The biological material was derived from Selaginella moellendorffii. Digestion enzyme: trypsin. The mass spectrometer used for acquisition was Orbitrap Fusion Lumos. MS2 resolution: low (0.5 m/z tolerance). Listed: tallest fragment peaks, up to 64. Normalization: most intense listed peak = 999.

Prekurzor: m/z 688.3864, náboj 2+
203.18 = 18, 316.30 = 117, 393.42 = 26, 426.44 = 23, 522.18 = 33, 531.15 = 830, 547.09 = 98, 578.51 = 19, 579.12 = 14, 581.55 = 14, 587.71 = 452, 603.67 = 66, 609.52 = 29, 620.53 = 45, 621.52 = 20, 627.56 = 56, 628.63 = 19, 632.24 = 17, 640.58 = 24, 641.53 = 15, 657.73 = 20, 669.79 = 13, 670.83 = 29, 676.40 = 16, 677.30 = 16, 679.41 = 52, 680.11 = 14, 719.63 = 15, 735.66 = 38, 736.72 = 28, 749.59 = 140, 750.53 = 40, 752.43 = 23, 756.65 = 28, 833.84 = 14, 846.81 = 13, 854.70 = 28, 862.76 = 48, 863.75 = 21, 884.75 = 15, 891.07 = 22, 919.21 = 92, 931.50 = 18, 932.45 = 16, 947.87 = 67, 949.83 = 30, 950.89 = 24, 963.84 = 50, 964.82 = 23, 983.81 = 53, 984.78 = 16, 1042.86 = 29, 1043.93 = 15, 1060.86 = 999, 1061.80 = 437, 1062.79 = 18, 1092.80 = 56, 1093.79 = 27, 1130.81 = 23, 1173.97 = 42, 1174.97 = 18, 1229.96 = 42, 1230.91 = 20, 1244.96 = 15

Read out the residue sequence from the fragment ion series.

The precursor ion at m/z 688.3864 carries charge 2+, so its neutral mass is 1374.758 Da.

Reading the y ions from the C-terminus, with water plus a proton (19.018) as the start:
y? 393.42: +374.40 = a gap, not read here
y? 620.53: +227.11 = a gap, perhaps A + R, or K/Q + V, or L/I + N
y? 749.59: +129.06 = E
y? 862.76: +113.17 = L/I
y? 963.84: +101.08 = T
y? 1060.86: +97.02 = P
y? 1173.97: +113.11 = L/I
Remainder from the last y ion to MH+: 201.80 = a gap, perhaps A + M, or C + V, or D + S, or T + T

Here is the b series, read from the N-terminus and starting from a proton (1.007):
b? 316.30: +315.29 = a gap, perhaps E + W
b? 627.56: +311.26 = a gap, not read here
b? 756.65: +129.09 = E
b? 983.81: +227.16 = a gap, perhaps A + R, or K/Q + V, or L/I + N
b? 1130.81: +147.00 = F
b? 1229.96: +99.15 = V
Taking water and the last b ion from MH+ leaves 127.79 = K/Q

So far the sequence reads [201.80]LPTLE[227.16]FV(K/Q), with masses in place of the unread parts. Any L could be I.

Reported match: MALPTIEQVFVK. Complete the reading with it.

Gap 201.80 -> MA (202.078)
Gap 227.16 -> QV (227.127)
Its calculated mass is 1374.758 Da, and the precursor gives 1374.758.

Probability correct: 99%
Ion assignments: 316.30 b3, 393.42 y3, 531.15 y9^2, 587.71 y10^2, 603.67 y5-NH3, 609.52 b6-H2O, 620.53 y5, 621.52 y5 M+1, 627.56 b6, 628.63 b6 M+1, 749.59 y6, 750.53 y6 M+1, 756.65 b7, 862.76 y7, 863.75 y7 M+1, 963.84 y8, 964.82 y8 M+1, 983.81 b9, 984.78 b9 M+1, 1042.86 y9-H2O, 1043.93 y9-H2O M+1, 1060.86 y9, 1061.80 y9 M+1, 1130.81 b10, 1173.97 y10, 1174.97 y10 M+1, 1229.96 b11, 1230.91 b11 M+1